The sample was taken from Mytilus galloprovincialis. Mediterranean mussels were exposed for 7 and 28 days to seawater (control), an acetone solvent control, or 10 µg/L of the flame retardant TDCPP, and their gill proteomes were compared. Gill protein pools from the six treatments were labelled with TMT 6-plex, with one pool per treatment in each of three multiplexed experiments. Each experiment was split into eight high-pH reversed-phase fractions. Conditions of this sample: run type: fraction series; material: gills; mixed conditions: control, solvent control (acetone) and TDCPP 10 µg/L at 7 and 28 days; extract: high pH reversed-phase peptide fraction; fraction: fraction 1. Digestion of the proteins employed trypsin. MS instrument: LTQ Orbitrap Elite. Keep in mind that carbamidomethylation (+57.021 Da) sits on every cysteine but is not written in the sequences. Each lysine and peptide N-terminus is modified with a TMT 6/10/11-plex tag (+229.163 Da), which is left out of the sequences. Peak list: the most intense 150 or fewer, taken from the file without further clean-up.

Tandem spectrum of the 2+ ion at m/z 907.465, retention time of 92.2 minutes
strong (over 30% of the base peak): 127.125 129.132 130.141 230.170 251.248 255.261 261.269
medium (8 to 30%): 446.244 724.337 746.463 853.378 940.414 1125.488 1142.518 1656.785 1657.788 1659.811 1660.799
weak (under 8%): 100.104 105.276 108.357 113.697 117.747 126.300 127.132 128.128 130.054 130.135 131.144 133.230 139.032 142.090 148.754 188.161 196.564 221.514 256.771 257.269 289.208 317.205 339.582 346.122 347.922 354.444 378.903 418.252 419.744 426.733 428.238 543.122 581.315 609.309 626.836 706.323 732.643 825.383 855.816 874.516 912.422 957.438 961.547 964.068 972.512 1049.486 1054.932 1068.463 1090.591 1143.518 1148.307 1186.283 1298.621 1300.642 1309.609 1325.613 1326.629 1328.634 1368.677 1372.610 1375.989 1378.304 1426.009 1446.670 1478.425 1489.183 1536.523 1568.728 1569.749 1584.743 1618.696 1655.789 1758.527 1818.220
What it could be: {"SEYDESQGKLEA": 0.99}
PTMs: only the fixed ones; Elemental formula: C72[13C]8H126N16[15N]2O29; Theoretical neutral mass: 1812.9147 Da; Explained intensity: 37%; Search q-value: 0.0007; Protein: Uncharacterized protein (MGAL_10B024340, A0A8B6GCS6); Taxon: Mytilus galloprovincialis; Neutral mass: 1812.915 Da
Fragment ions: 127.13 -> reporter; 130.14 -> reporter; 129.13 -> reporter; 230.17 -> tag ion; 724.34 -> b4; 1125.49 -> b8; 446.24 -> b2; 853.38 -> b5; 940.41 -> b6; 746.46 -> y5; 317.21 -> b1; 609.31 -> b3; 1068.46 -> b7; 961.55 -> y7; 1368.68 -> y10; 1090.59 -> y8; 874.52 -> y6; 825.38 -> a5; 418.25 -> a2; 127.13 -> reporter; 289.21 -> a1; 581.32 -> a3; 706.32 -> b4-H2O; 428.24 -> b2-H2O; 130.14 -> reporter; 128.13 -> reporter; 131.14 -> reporter